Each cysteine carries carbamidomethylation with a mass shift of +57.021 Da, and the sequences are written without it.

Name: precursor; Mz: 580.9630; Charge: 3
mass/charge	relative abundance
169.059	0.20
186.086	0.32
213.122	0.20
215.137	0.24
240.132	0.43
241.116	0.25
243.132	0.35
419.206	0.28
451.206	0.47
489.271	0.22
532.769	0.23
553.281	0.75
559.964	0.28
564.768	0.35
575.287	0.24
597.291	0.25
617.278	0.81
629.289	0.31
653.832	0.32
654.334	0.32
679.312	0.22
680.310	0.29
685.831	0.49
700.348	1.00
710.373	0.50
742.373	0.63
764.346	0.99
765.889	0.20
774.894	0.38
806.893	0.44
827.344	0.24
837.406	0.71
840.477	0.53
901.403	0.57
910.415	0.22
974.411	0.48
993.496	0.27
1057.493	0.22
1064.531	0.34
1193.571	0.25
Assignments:
ion	m/z
y5	617.278
y6 +F	764.346
y7 +H	901.403
y7^2	451.206
y9 +GV	1057.493
y10^2 +A	564.768
y11^2 +E	629.289
y12^2 +L	685.831
y13^2 +L	742.373
y14^2 +E	806.893
b8	840.477
b9^2 +H	489.271
y5-CH4SO	553.281
y6-CH4SO	700.348
y7-CH4SO	837.406
y7-CH4SO^2	419.206
y9-CH4SO	993.496
y10-CH4SO	1064.531
y10-CH4SO^2	532.769
y11-CH4SO	1193.571
y11-CH4SO^2	597.291
y12-CH4SO^2	653.832
y13-CH4SO^2	710.373
y14-CH4SO^2	774.894
b2-H2O	240.132
b2-NH3	241.116
precursor-NH3^3	575.287
internal EL-CO	215.137
internal EL	243.132
y12-CH4SO^2 isotope	654.334
Peptide call: KELLEAGVHFGHM[Oxidation]TR
Confidence: 0.95
Alternative assignments: none
Intensity explained: 83%; Backbone bonds with an ion: 9 of 14; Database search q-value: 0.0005; Organism: Flavobacterium johnsoniae; Neutral mass: 1739.867 Da; Stretches of unproven order: G7-V8, G11-R15

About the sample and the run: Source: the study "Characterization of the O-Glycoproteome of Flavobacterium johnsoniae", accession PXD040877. Organism: Flavobacterium johnsoniae UW101. Experimental condition: strain: UW101; material: soluble fraction; extract: SDS-PAGE gel bands, trypsin digest. Digestion of the proteins employed trypsin. MS used: Orbitrap Fusion Lumos.